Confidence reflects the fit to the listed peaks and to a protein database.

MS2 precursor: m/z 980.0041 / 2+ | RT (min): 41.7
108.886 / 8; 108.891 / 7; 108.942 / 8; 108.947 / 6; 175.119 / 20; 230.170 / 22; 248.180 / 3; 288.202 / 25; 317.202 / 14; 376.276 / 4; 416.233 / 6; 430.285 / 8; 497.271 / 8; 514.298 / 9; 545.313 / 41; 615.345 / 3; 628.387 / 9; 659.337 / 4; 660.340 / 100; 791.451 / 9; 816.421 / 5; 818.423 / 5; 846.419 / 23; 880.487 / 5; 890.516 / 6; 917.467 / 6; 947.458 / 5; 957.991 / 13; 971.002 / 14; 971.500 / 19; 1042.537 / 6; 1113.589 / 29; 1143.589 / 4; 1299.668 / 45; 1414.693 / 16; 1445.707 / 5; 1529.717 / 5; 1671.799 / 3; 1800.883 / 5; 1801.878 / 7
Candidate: [TMT6plex]-SLDDWPVTSNTPELR (0.99)
Modifications: a TMT 6/10/11-plex tag on the N-terminus
Formula: C83[13C]4H136N21[15N]O29
Mass error: -0.6 ppm
Backbone bonds with an ion: 11 of 14
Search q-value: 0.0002
Neutral mass: 1957.994 Da
Identified fragments: b4 (660.340) | y11 (1299.668) | b3 (545.313) | y10 (1113.589) | y2 (288.202) | b5 (846.419) | tag ion (230.170) | y1 (175.119) | prec-H2O++ iso1 (971.500) | y12 (1414.693) | b1 (317.202) | prec-H2O++ (971.002) | y4 (514.298) | b2 (430.285) | y4-NH3 (497.271) | y8 (917.467) | b7 (1042.537) | y7 (816.421) | y13 (1529.717) | b11 (1445.707) | a5 (818.423) | b8 (1143.589) | y5 (615.345) | b13 (1671.799)

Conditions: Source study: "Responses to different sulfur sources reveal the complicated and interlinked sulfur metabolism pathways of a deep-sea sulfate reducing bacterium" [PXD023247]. In terms of species, the sample is from Oceanidesulfovibrio marinus. Sample details: run type: fraction series; strain: CS1; material: cells. Protease for the digest: trypsin. Acquisition details: instrument Q Exactive Plus, fragmentation HCD.